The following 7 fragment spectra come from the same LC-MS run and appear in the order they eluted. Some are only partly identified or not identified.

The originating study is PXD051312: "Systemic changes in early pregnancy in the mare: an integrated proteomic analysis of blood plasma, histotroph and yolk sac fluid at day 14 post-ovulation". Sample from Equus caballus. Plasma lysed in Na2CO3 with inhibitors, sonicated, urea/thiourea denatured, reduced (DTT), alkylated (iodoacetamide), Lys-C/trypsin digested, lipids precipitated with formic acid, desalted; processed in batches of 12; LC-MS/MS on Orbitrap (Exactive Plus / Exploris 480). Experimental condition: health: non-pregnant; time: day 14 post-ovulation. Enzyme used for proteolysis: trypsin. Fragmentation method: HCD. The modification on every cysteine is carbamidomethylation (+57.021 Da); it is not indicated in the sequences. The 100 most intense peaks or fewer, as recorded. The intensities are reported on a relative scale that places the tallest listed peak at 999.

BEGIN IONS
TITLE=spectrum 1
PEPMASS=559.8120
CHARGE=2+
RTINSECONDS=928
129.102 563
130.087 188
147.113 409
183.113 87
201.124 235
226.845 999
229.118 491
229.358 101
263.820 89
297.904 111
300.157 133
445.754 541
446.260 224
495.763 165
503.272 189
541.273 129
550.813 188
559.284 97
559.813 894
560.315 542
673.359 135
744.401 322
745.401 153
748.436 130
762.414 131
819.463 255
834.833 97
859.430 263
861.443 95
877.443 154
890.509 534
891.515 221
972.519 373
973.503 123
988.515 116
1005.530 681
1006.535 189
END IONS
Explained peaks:
ion	m/z
y1-H2O	129.102
y1-NH3	130.087
y1	147.113
a2	201.124
b2	229.118
b3	300.157
y8++	445.754
y8++ isotope	446.260
y9++	503.272
p-H2O++	550.813
p++	559.813
p++ isotope	560.315
y6	748.436
y7	819.463
y8	890.509
y8 isotope	891.515
b9	972.519
y9-NH3	988.515
y9	1005.530
y9 isotope	1006.535
Peptide call: IDAATRESKK, highly likely, 90%
Modified residues: none; Elemental formula: C46H83N15O17; Precursor error: +0.3 ppm; Explained intensity: 69%

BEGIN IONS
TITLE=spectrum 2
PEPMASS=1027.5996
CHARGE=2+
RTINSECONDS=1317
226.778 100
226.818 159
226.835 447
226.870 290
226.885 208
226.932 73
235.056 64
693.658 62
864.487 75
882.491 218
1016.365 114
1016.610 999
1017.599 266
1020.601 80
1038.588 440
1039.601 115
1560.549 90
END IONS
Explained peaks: nothing assigned
Peptide call: no confident match

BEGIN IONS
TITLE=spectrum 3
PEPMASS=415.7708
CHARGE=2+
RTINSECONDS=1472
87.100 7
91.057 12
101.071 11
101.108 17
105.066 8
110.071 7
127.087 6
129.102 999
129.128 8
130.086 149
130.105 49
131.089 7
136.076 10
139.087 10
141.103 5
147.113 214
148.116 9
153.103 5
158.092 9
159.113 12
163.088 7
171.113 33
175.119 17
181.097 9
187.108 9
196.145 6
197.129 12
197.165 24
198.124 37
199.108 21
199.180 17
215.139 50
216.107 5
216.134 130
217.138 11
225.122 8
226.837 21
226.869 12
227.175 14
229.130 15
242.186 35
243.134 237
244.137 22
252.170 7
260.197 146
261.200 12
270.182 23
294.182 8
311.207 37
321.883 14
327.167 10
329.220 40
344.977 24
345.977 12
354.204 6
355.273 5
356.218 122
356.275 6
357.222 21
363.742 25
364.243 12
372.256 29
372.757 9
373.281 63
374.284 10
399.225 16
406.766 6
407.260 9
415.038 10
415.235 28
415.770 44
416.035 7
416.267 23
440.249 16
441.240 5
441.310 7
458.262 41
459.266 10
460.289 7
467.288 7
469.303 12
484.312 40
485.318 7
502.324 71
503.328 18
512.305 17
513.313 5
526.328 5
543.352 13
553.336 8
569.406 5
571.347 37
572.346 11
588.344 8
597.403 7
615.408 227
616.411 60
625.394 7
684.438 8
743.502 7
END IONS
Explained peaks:
ion	m/z
K immonium	101.108
y1-H2O	129.102
y1-NH3	130.086
y1-H2O isotope	130.105
y1-NH3 isotope	131.089
y1	147.113
y1 isotope	148.116
b2-H2O	198.124
b2-NH3	199.108
internal IL-CO	199.180
internal IE-CO	215.139
b2	216.134
b2 isotope	217.138
internal IE-H2O	225.122
internal IL	227.175
y2-H2O	242.186
internal IE	243.134
internal IE isotope	244.137
y2	260.197
y2 isotope	261.200
b3-H2O	311.207
b3	329.220
y3-H2O	355.273
internal IEI	356.218
internal IEI isotope	357.222
y6-NH3++	363.742
y6-NH3++ isotope	364.243
y6++	372.256
y6++ isotope	372.757
y3	373.281
y3 isotope	374.284
p-H2O++	406.766
p-NH3++	407.260
p++	415.770
b4-H2O	440.249
b4	458.262
b4 isotope	459.266
internal IEIL	469.303
y4-H2O	484.312
y4-H2O isotope	485.318
y4	502.324
y4 isotope	503.328
a5	543.352
b5-H2O	553.336
b5	571.347
b5 isotope	572.346
y5-H2O	597.403
y5	615.408
y5 isotope	616.411
y6	743.502
Peptide call: SKIEILK, highly likely, 95%
Modified residues: none; Elemental formula: C38H71N9O11; Precursor error: -0.3 ppm; Explained intensity: 85%

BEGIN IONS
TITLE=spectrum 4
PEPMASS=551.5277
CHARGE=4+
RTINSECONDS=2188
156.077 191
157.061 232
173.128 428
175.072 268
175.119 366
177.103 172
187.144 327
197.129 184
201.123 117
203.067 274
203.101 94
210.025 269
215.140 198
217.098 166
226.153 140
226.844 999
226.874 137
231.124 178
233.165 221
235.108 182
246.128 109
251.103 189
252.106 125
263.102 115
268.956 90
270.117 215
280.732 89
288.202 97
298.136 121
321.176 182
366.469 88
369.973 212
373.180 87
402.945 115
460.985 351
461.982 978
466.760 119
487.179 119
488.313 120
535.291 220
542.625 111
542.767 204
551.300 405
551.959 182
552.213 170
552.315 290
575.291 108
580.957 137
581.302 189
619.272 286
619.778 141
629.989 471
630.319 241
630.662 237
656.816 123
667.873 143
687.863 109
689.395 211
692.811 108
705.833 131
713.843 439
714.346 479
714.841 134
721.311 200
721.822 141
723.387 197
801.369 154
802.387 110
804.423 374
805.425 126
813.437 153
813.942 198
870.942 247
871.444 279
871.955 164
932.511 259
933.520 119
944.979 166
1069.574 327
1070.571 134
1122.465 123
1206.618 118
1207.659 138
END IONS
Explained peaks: nothing assigned
Peptide call: no peptide assigned

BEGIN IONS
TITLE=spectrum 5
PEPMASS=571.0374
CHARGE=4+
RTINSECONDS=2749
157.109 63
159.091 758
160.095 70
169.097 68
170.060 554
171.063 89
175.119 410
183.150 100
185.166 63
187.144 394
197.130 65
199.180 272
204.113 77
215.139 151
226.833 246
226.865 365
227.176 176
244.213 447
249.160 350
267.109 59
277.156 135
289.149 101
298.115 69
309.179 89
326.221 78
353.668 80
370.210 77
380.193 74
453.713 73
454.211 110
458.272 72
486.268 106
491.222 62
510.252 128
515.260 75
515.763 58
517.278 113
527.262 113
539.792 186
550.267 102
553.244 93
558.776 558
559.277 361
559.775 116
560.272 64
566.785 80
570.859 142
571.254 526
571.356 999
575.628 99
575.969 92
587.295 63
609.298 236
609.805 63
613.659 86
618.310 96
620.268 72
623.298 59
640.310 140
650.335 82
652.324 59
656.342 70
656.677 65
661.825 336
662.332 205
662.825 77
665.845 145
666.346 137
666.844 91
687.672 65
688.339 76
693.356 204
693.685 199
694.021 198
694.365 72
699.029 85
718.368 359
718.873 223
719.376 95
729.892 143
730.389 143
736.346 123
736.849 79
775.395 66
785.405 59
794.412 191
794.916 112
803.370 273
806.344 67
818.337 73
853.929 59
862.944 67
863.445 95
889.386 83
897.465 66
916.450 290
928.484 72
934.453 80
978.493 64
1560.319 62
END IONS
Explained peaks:
ion	m/z
y1-H2O	157.109
W immonium	159.091
W immonium isotope	160.095
y1	175.119
y4++	289.149
b2-NH3	298.115
y5++	353.668
internal ELH	380.193
y7++	453.713
y8++	510.252
y9-NH3++	550.267
y9++	558.776
y4-H2O	559.277
p-NH3++++	566.785
y14+++	575.628
y10++	609.298
y10++ isotope	609.805
y16+++	656.342
y16+++ isotope	656.677
y11++	665.845
y11++ isotope	666.346
y11++ 2nd isotope	666.844
y17+++	699.029
y12++	729.892
y12++ isotope	730.389
y13-H2O++	785.405
y13++	794.412
y13++ isotope	794.916
b6-NH3	806.344
y6-NH3	818.337
y14-H2O++	853.929
y14++	862.944
y14++ isotope	863.445
y7-NH3	889.386
b7-NH3	934.453
Peptide call: WQELHEKLTPLAEEMRDR, highly likely, 90%
Modified residues: none; Elemental formula: C99H157N29O31S; Precursor error: -5.1 ppm; Explained intensity: 32%

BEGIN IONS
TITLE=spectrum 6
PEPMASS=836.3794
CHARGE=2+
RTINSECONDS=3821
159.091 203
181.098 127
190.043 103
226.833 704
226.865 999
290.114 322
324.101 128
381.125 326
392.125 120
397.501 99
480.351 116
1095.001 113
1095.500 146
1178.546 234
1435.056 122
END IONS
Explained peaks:
ion	m/z
W immonium	159.091
b2	324.101
b3	381.125
y10	1178.546
Peptide call: YCGLPGEYWLGNDK, about even, 60%

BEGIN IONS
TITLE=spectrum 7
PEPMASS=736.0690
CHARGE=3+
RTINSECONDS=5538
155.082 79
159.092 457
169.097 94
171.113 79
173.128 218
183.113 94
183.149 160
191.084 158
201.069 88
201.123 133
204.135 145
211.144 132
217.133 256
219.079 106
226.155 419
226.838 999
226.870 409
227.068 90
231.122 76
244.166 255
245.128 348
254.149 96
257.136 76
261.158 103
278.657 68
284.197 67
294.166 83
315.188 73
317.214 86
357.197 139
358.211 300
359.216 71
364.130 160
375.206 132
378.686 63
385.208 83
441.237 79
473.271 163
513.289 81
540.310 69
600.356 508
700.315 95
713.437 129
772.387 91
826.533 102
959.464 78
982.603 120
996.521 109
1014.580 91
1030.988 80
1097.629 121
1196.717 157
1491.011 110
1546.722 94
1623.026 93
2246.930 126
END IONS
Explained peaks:
ion	m/z
a2	191.084
b2-H2O	201.069
b2	219.079
y2-H2O	226.155
y2	244.166
y3-H2O	357.197
internal PFL	358.211
internal PFL isotope	359.216
b3-H2O	364.130
y3	375.206
internal DGVL	385.208
y10-H2O++	540.310
y5	600.356
y6	713.437
y7	826.533
y9	982.603
y10	1097.629
y11	1196.717
Peptide call: MSYPFLATVVDGVLLPKMPK, highly likely, 90%
Modified residues: none; Elemental formula: C104H168N22O26S2; Precursor error: -4.1 ppm; Explained intensity: 35%